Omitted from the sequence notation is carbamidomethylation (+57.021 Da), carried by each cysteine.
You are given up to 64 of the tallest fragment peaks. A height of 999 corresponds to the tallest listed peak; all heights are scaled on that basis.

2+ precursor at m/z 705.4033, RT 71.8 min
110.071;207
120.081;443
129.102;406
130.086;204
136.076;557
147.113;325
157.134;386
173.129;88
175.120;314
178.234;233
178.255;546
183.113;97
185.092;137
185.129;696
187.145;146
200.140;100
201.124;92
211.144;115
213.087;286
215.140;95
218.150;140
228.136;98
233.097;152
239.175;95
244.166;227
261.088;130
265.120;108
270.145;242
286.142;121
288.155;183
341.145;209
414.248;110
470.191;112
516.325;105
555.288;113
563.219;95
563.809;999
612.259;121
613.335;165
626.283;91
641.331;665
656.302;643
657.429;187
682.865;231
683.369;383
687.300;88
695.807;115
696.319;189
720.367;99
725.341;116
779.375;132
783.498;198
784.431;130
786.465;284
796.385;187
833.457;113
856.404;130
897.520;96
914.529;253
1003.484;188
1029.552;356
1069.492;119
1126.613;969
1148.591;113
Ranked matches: {"LAVPDQEAALALAK": "near certain"}
Modified residues: none | Precursor error: -0.4 ppm | Backbone bonds with an ion: 8 of 13 | From protein: 4-hydroxy-3-methylbut-2-en-1-yl diphosphate synthase (flavodoxin) (ispG, Q2RJN2) | Position in protein: 57-70 | Protein's organism: Moorella thermoacetica | Precursor neutral mass: 1408.792 Da | Stretches of unproven order: L1-A2, A8-L12
What each peak is: y1-H2O = 129.102; y1-NH3 = 130.086; y1 = 147.113; a2 = 157.134; b2 = 185.129; y2-H2O = 200.140; y2-NH3 = 201.124; y2 = 218.150; int. PDQ = 341.145; int. PDQE = 470.191; y11^2 = 563.809; int. PDQEAA = 612.259; y7 = 657.429; y8 = 786.465; y9 = 914.529; y10 = 1029.552; y11 = 1126.613

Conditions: Material from Moorella thermoacetica ATCC 39073 was analysed. Digestion protease: trypsin. Measured on Orbitrap Fusion Lumos (HCD).